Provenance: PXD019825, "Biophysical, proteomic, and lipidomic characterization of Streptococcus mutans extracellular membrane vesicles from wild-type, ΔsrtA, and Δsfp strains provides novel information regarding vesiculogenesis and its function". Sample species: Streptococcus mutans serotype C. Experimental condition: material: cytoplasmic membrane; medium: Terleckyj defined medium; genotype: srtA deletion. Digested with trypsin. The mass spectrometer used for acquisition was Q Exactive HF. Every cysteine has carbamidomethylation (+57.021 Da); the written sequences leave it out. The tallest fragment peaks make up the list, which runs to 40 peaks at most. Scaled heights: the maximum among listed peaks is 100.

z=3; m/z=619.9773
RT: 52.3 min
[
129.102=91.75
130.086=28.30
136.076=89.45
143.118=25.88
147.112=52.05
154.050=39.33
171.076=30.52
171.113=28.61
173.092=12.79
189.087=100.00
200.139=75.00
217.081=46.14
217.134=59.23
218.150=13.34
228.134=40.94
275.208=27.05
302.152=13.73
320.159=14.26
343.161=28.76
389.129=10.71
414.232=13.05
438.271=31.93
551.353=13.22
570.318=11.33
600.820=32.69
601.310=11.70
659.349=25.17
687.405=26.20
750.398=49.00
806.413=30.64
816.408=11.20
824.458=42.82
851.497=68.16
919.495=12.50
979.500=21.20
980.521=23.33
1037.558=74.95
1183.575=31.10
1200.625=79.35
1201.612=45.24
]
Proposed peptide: SEDGLGVYGEGSGVIYKK (prob. 99%)
Theoretical neutral mass: 1856.9156 Da
Error: -3.0 ppm
Explained intensity: 60%
Bonds covered: 9 of 17
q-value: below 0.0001
Residues the ladder does not order: S1-E2, D3-G4, L5-V7, G9-E10, G11-V14
Ions assigned: 189.09 a2, 129.10 y1-H2O, 136.08 imm(Y), 1200.63 y11, 1037.56 y10, 851.50 y8, 147.11 y1, 217.08 b2, 228.13 int. GLG, 600.82 y11^2+, 438.27 y3, 343.16 int. DGLG, 171.11 int. GL, 130.09 y1-NH3, 275.21 y2, 143.12 int. GL-CO, 320.16 int. GVY, 551.35 y4, 389.13 b4